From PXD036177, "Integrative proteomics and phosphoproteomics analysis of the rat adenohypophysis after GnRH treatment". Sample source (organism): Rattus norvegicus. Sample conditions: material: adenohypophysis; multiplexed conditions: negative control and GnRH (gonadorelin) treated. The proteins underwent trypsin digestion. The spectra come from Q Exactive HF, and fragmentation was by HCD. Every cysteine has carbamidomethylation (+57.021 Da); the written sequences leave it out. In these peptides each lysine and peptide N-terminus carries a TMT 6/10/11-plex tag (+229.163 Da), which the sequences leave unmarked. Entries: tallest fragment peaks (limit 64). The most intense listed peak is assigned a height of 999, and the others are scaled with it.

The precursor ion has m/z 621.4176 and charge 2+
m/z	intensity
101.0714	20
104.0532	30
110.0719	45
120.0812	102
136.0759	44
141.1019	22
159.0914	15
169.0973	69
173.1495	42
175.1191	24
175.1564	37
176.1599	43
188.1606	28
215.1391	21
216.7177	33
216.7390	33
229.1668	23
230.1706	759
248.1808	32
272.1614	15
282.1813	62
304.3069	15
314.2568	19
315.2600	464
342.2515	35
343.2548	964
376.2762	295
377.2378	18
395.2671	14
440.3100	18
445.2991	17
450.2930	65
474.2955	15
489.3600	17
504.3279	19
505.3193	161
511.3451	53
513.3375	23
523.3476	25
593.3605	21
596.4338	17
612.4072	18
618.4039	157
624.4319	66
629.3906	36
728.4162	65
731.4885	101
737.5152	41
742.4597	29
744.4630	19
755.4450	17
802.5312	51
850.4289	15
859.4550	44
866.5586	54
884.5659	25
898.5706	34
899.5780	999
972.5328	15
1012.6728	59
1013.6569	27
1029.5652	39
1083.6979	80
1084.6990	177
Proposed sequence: LPALLEK - 55% / IPAIIEK - 40%
Leucine and isoleucine cannot be told apart here.
Measured neutral mass: 1240.821 Da
Assignments for the leading candidate:
899.5780: y6
343.2548: b1
230.1706: tag ion
315.2600: a1
376.2762: y1
505.3193: y2
618.4039: y3
731.4885: y4
169.0973: PA internal
624.4319: b4
450.2930: y6++
282.1813: PAL internal
866.5586: b6
511.3451: b3
802.5312: y5
737.5152: b5
141.1019: PA-CO internal
440.3100: b2
612.4072: prec-H2O++
596.4338: a4
395.2671: PALL internal